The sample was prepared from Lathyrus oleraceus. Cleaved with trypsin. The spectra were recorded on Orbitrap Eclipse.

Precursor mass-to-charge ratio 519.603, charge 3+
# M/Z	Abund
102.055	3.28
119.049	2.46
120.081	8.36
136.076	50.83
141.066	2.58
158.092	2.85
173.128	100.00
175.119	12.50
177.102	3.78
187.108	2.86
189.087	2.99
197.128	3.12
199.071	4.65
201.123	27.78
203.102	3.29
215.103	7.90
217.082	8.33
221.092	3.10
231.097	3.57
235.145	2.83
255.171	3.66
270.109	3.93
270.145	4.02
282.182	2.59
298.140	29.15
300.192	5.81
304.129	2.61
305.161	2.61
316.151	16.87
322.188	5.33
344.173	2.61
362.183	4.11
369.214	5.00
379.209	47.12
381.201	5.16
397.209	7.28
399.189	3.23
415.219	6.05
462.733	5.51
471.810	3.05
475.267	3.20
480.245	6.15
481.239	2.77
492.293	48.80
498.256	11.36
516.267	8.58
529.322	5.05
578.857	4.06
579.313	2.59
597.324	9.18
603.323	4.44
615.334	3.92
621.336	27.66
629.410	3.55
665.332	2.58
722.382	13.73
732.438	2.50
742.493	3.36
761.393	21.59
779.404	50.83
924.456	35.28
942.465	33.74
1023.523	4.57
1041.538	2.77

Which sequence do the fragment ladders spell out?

The 3+ precursor at m/z 519.603 corresponds to a neutral mass of 1555.787 Da.

Here is the y series, read from the C-terminus and starting from water plus a proton (19.018):
y1 175.119: +156.101 = R
y2 322.188: +147.069 = F
y3 379.209: +57.021 = G
y4 492.293: +113.084 = L/I
y5 621.336: +129.043 = E
y6 722.382: +101.046 = T
y7 779.404: +57.022 = G
y8 942.465: +163.061 = Y
y9 1041.538: +99.073 = V
Spacing between the final y ion and MH+: 515.26 = a gap, not read here

For the b series, read from the N-terminus and start from a proton (1.007):
b2 201.123: +200.116 = possibly L/I + S, or T + V
b3 300.192: +99.069 = V
b4 415.219: +115.027 = D
b5 516.267: +101.048 = T
b6 615.334: +99.067 = V

These singly charged ions give only part of the sequence: [gap 200.116]VDTVYGTELGFR. L stands for leucine or isoleucine, which have the same mass.

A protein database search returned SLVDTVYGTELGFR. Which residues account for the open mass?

Gap 200.116 -> SL (200.116)
Its calculated mass is 1555.788 Da, and the precursor gives 1555.787.

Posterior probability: 99%
Ion assignments: 175.119 is y1, 322.188 is y2, 379.209 is y3, 492.293 is y4, 621.336 is y5, 722.382 is y6, 779.404 is y7, 942.465 is y8, 1041.538 is y9, 201.123 is b2, 300.192 is b3, 415.219 is b4, 516.267 is b5, 615.334 is b6, 158.092 is y1-NH3, 305.161 is y2-NH3, 362.183 is y3-NH3, 475.267 is y4-NH3, 603.323 is y5-H2O, 761.393 is y7-H2O, 381.201 is y7-H2O^2+, 924.456 is y8-H2O, 462.733 is y8-H2O^2+, 1023.523 is y9-H2O, 282.182 is b3-H2O, 397.209 is b4-H2O, 498.256 is b5-H2O, 597.324 is b6-H2O, 173.128 is a2, 187.108 is internal-VD-CO, 189.087 is internal-DT-CO, 199.071 is internal-DT-H2O, 203.102 is internal-TE-CO, 215.103 is internal-VD, 217.082 is internal-DT, 221.092 is internal-YG, 231.097 is internal-TE, 298.140 is internal-VDT-H2O, 316.151 is internal-VDT, 102.055 is immonium E, 120.081 is immonium F, 136.076 is immonium Y